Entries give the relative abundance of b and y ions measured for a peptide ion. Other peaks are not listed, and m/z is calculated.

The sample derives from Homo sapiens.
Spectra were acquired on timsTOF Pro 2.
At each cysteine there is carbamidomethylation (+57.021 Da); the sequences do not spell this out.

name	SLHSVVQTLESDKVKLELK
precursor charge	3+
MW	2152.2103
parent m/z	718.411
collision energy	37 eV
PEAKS
260.197; 100.0 (y2)
338.182; 51.0 (b3)
389.239; 40.7 (y3)
425.214; 34.3 (b4)
426.732; 60.8 (b8++)
429.295; 45.6 (y7++)
486.808; 46.1 (y8++)
524.283; 39.2 (b5)
623.351; 20.6 (b6)
630.419; 25.0 (y5)
701.911; 44.6 (y12++)
729.487; 48.0 (y6)
751.410; 10.8 (b7)
762.407; 34.3 (b14++)
765.940; 32.3 (y13++)
815.475; 53.4 (y14++)
852.457; 30.4 (b8)
857.582; 14.2 (y7)
865.009; 33.3 (y15++)
908.525; 24.0 (y16++)
947.518; 33.3 (b17++)
965.541; 13.7 (b9)
972.609; 23.0 (y8)
977.054; 28.9 (y17++)
1059.641; 22.5 (y9)
1181.616; 28.4 (b11)
1188.683; 26.0 (y10)
1296.643; 49.5 (b12)
1301.767; 12.7 (y11)

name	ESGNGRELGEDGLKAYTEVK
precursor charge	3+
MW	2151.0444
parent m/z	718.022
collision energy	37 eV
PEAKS
246.181; 69.9 (y2)
562.303; 49.6 (y10++)
601.269; 38.2 (b6)
639.335; 35.8 (y5)
655.335; 34.2 (y12++)
838.897; 100.0 (b16++)
854.449; 57.7 (y15++)
889.421; 26.0 (b17++)
1029.460; 50.4 (b10)
1123.599; 35.8 (y10)
1314.592; 30.1 (b13)

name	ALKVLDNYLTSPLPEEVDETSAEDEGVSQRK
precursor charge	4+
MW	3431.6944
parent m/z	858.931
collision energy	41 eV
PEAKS
412.292; 5.5 (b4)
518.305; 12.7 (y4)
525.376; 59.4 (b5)
566.324; 38.2 (b10++)
640.403; 23.6 (b6)
653.815; 57.6 (y12++)
674.394; 47.3 (y6)
714.909; 5.5 (b13++)
718.337; 36.4 (y13++)
754.446; 35.2 (b7)
775.850; 6.7 (y14++)
803.437; 40.6 (y7)
889.906; 34.5 (y16++)
892.477; 58.8 (b16++)
917.509; 51.5 (b8)
918.464; 12.7 (y8)
954.427; 49.1 (y17++)
999.525; 35.2 (b18++)
1002.953; 100.0 (y18++)
1030.593; 26.0 (b9)
1059.495; 77.6 (y19++)
1108.022; 63.0 (y20++)
1131.641; 37.0 (b10)
1151.538; 80.6 (y21++)
1202.062; 92.1 (y22++)
1205.576; 32.1 (y11)
1218.673; 43.0 (b11)
1258.604; 53.3 (y23++)
1315.726; 30.9 (b12)
1428.810; 6.7 (b13)

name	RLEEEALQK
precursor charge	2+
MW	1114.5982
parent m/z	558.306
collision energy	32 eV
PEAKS
275.171; 75.3 (y2)
388.255; 42.7 (y3)
459.293; 80.9 (y4)
657.320; 57.3 (b5)
717.378; 93.3 (y6)
728.357; 50.6 (b6)
841.441; 100.0 (b7)
969.500; 85.4 (b8)

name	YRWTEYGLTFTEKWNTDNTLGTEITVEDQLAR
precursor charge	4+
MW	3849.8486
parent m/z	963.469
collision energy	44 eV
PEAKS
246.156; 49.7 (y2)
359.240; 61.0 (y3)
466.246; 68.6 (y8++)
478.717; 68.6 (b7++)
487.299; 50.3 (y4)
522.788; 65.4 (y9++)
585.783; 100.0 (b9++)
602.326; 44.0 (y5)
607.299; 42.8 (b4)
709.841; 36.5 (b11++)
722.886; 63.5 (y13++)
731.368; 52.8 (y6)
736.341; 12.0 (b5)
830.431; 88.0 (y15++)
830.437; 56.6 (y7)
838.409; 61.6 (b13++)
931.449; 48.4 (b14++)
931.484; 50.3 (y8)
956.426; 55.3 (b7)
988.471; 79.2 (b15++)
1044.568; 45.3 (y9)
1069.510; 30.2 (b8)
1153.529; 51.6 (b18++)
1170.558; 15.1 (b9)
1173.611; 13.2 (y10)
1204.053; 28.9 (b19++)
1260.595; 45.9 (b20++)
1274.659; 21.4 (y11)
1317.626; 25.8 (b10)
1331.680; 37.7 (y12)
1339.630; 26.4 (b22++)
1404.151; 32.7 (b23++)
1444.764; 5.7 (y13)
1448.222; 17.6 (y25++)
1460.693; 40.9 (b24++)
1511.217; 38.4 (b25++)

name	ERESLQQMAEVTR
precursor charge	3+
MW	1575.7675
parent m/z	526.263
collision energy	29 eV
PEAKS
276.167; 62.0 (y2)
308.158; 54.4 (b5++)
375.235; 60.7 (y3)
502.226; 50.0 (b4)
504.278; 100.0 (y4)
575.315; 53.8 (y5)
615.310; 81.6 (b5)
706.355; 28.5 (y6)
724.370; 86.1 (y12++)
743.368; 39.2 (b6)
834.414; 38.0 (y7)
871.427; 22.2 (b7)
1073.504; 39.2 (b9)
1202.547; 34.8 (b10)

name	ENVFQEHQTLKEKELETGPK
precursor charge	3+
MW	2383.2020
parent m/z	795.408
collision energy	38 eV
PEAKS
244.093; 52.4 (b2)
301.187; 58.1 (y3)
343.161; 54.5 (b3)
402.235; 44.1 (y4)
490.230; 58.7 (b4)
579.822; 100.0 (y10++)
618.288; 35.7 (b5)
644.361; 31.5 (y6)
686.888; 62.3 (y12++)
742.362; 49.0 (b12++)
747.331; 69.9 (b6)
773.404; 52.4 (y7)
819.446; 55.2 (y14++)
883.968; 54.5 (y15++)
884.390; 46.1 (b7)
901.499; 52.4 (y8)
947.997; 38.5 (y16++)
991.995; 30.8 (b16++)
1012.448; 37.1 (b8)
1021.531; 85.3 (y17++)
1030.542; 6.3 (y9)
1042.518; 69.9 (b17++)
1071.066; 42.7 (y18++)
1113.496; 32.9 (b9)
1119.556; 61.5 (b19++)
1158.636; 42.0 (y10)
1226.580; 37.8 (b10)
1271.721; 16.1 (y11)

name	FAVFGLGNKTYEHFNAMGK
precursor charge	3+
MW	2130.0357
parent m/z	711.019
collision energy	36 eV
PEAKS
522.271; 23.9 (b5)
664.338; 60.2 (b12++)
667.323; 39.1 (y6)
748.851; 18.1 (y13++)
804.382; 65.9 (y7)
805.393; 51.5 (y14++)
806.401; 42.0 (b14++)
833.904; 100.0 (y15++)
863.423; 30.4 (b15++)
898.941; 58.7 (b16++)
907.438; 77.5 (y16++)
956.972; 30.4 (y17++)
992.491; 68.8 (y18++)
992.972; 37.0 (b18++)
1096.488; 15.9 (y9)
1197.536; 39.1 (y10)

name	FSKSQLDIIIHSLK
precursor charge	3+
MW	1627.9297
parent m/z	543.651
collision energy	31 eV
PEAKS
347.229; 4.7 (y3)
450.235; 52.6 (b4)
484.288; 27.4 (y4)
578.293; 20.0 (b5)
597.372; 100.0 (y5)
691.377; 36.8 (b6)
710.456; 41.1 (y6)
741.438; 51.1 (y13++)
806.404; 63.7 (b7)
823.540; 17.9 (y7)
919.488; 37.9 (b8)
1032.572; 29.0 (b9)

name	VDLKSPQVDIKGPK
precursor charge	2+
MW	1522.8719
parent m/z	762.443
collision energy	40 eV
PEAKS
301.187; 67.3 (y3)
328.187; 65.5 (b3)
456.282; 65.5 (b4)
542.366; 90.9 (y5)
543.314; 72.7 (b5)
657.393; 67.3 (y6)
756.461; 10.0 (y7)
981.573; 44.6 (y9)
982.520; 100.0 (b9)
1068.605; 71.8 (y10)
1196.700; 10.0 (y11)

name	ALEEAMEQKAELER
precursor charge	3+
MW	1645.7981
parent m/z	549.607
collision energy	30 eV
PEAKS
417.246; 47.5 (y3)
443.214; 39.2 (b4)
501.764; 16.2 (y8++)
514.251; 41.7 (b5)
546.288; 15.8 (y4)
567.285; 32.5 (y9++)
602.803; 47.5 (y10++)
617.325; 34.6 (y5)
645.291; 18.8 (b6)
667.324; 48.3 (y11++)
672.329; 24.2 (b12++)
731.846; 100.0 (y12++)
745.420; 22.1 (y6)
873.479; 23.8 (y7)
1002.521; 21.3 (y8)
1030.487; 9.2 (b9)
1101.525; 22.1 (b10)
1133.562; 25.8 (y9)
1204.599; 26.2 (y10)

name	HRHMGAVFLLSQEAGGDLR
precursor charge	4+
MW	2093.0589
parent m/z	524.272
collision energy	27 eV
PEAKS
288.203; 75.2 (y2)
345.666; 54.9 (b6++)
395.200; 74.4 (b7++)
403.230; 48.9 (y3)
460.251; 57.1 (y4)
468.735; 27.8 (b8++)
517.273; 100.0 (y5)
525.277; 94.0 (b9++)
581.819; 72.9 (b10++)
588.310; 69.9 (y6)
625.335; 60.2 (b11++)
689.364; 78.2 (b12++)
690.325; 45.1 (b6)
717.353; 67.7 (y7)
753.885; 63.1 (b13++)
789.394; 33.1 (b7)
789.404; 30.1 (b14++)
845.411; 72.2 (y8)
846.425; 27.8 (b16++)
932.443; 31.6 (y9)
936.462; 100.0 (b8)
1049.546; 60.2 (b9)

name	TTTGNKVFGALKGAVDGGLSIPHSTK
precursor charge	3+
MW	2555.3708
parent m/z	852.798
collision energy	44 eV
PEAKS
285.156; 37.6 (y5++)
335.193; 19.2 (y3)
472.251; 28.8 (y4)
569.304; 100.0 (y5)
603.310; 67.2 (b6)
609.846; 59.2 (b12++)
638.356; 28.8 (b13++)
673.875; 60.8 (b14++)
682.388; 56.8 (y6)
702.378; 56.0 (b7)
723.409; 58.4 (b15++)
733.902; 83.2 (y15++)
769.420; 65.6 (y7)
780.923; 71.2 (b16++)
825.962; 70.4 (y17++)
849.446; 37.6 (b8)
854.473; 91.2 (y18++)
882.504; 31.2 (y8)
894.486; 60.0 (b19++)
906.468; 77.6 (b9)
928.007; 76.0 (y19++)
938.002; 60.0 (b20++)
939.526; 35.2 (y9)
977.505; 60.8 (b10)
977.541; 56.8 (y20++)
996.547; 28.8 (y10)
1041.589; 45.6 (y21++)
1090.589; 74.4 (b11)
1098.610; 52.8 (y22++)
1111.574; 57.6 (y11)
1111.600; 48.8 (b23++)
1155.116; 53.6 (b24++)
1177.645; 24.8 (y24++)
1210.643; 41.6 (y12)
1281.680; 44.0 (y13)
1338.701; 61.6 (y14)